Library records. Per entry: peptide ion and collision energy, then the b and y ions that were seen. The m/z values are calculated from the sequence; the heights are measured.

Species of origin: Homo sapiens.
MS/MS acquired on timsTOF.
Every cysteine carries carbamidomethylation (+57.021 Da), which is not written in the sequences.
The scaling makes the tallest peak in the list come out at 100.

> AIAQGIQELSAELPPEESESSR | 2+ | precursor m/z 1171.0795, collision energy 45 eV
{554.330, 27} b(6),
{924.515, 30} b(9),
{1011.547, 38} b(10),
{1017.448, 49} y(9),
{1130.532, 41} y(10),
{1211.627, 50} b(12),
{1324.711, 100} b(13)

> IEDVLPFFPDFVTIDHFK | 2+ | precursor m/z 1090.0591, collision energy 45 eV
{294.181, 29} y(2),
{358.161, 20} b(3),
{457.229, 58} b(4),
{546.267, 97} y(4),
{570.313, 100} b(5),
{667.366, 59} b(6),
{760.399, 22} y(6),
{814.435, 25} b(7),
{961.503, 22} b(8),
{1006.536, 47} y(8),
{1218.615, 62} y(10),
{1365.684, 41} y(11),
{1609.805, 55} y(13),
{1633.851, 28} b(14)

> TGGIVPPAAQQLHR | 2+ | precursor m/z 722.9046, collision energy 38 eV
{216.098, 78} b(3),
{329.182, 71} b(4),
{428.250, 49} b(5),
{525.303, 42} b(6),
{622.356, 23} b(7),
{681.379, 66} y(5),
{752.416, 71} y(6),
{764.430, 65} b(9),
{823.453, 71} y(7),
{920.506, 36} y(8),
{1017.559, 100} y(9),
{1116.627, 45} y(10)

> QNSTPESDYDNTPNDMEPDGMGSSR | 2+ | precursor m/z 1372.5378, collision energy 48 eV
{594.266, 100} y(6),
{806.346, 39} y(8),
{1066.429, 69} y(10),
{1137.433, 91} b(10),
{1392.552, 68} y(13),
{1493.599, 92} y(14)

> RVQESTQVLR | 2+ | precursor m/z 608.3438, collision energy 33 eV
{387.271, 86} y(3),
{513.278, 84} b(4),
{600.310, 40} b(5),
{701.358, 40} b(6),
{703.410, 28} y(6),
{829.416, 100} b(7),
{928.485, 60} b(8),
{960.511, 31} y(8),
{1041.569, 63} b(9),
{1059.579, 77} y(9)

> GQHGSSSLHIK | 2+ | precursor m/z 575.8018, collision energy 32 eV
{260.197, 14} y(2),
{323.146, 13} b(3),
{380.168, 17} b(4),
{397.256, 16} y(3),
{467.200, 47} b(5),
{510.340, 9} y(4),
{554.232, 15} b(6),
{597.372, 27} y(5),
{641.264, 20} b(7),
{684.404, 19} y(6),
{754.348, 26} b(8),
{771.436, 39} y(7),
{828.457, 100} y(8),
{891.407, 22} b(9),
{965.516, 44} y(9),
{1004.491, 15} b(10)

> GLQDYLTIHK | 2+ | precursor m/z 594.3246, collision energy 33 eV
{284.172, 60} y(2),
{397.256, 53} y(3),
{498.303, 100} y(4),
{577.262, 72} b(5),
{611.388, 35} y(5),
{774.451, 43} y(6),
{889.478, 23} y(7),
{1017.536, 31} y(8)

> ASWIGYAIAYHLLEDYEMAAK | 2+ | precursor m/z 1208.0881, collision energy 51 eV
{549.270, 35} y(5),
{678.325, 90} b(6),
{712.333, 47} y(6),
{749.362, 33} b(7),
{862.446, 100} b(8),
{1182.571, 37} y(10),
{1233.605, 34} b(11),
{1482.693, 25} y(12)

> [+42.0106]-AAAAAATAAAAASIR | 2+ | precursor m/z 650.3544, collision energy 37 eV
{256.129, 41} b(3),
{288.203, 42} y(2),
{327.166, 86} b(4),
{375.235, 19} y(3),
{398.203, 100} b(5),
{446.272, 15} y(4),
{469.241, 34} b(6),
{517.309, 35} y(5),
{570.288, 21} b(7),
{588.346, 22} y(6),
{641.325, 15} b(8),
{659.383, 72} y(7),
{712.362, 17} b(9),
{730.421, 97} y(8),
{783.400, 19} b(10),
{831.468, 100} y(9),
{902.505, 25} y(10),
{973.543, 43} y(11),
{1044.580, 20} y(12),
{1115.617, 29} y(13)

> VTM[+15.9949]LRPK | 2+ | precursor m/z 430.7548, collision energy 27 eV
{244.166, 52} y(2),
{348.159, 33} b(3),
{400.267, 29} y(3),
{461.243, 55} b(4),
{513.351, 100} y(4),
{617.344, 40} b(5),
{660.386, 12} y(5),
{714.397, 39} b(6)

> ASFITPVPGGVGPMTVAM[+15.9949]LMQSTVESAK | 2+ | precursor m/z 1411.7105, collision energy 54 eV
{305.182, 92} y(3),
{434.225, 85} y(4),
{520.277, 100} b(5),
{634.341, 56} y(6),
{716.398, 88} b(7),
{849.431, 49} y(8),
{870.472, 33} b(9),
{927.493, 50} b(10),
{980.472, 42} y(9),
{1412.724, 57} b(15)

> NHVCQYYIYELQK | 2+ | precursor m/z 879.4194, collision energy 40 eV
{252.109, 52} b(2),
{351.178, 100} b(3),
{388.255, 53} y(3),
{511.208, 38} b(4),
{517.298, 23} y(4),
{639.267, 28} b(5),
{680.361, 94} y(5),
{793.445, 52} y(6),
{802.330, 46} b(6),
{956.509, 72} y(7),
{965.393, 32} b(7),
{1078.478, 68} b(8),
{1119.572, 28} y(8),
{1241.541, 33} b(9),
{1370.583, 19} b(10),
{1407.661, 67} y(10),
{1483.667, 60} b(11)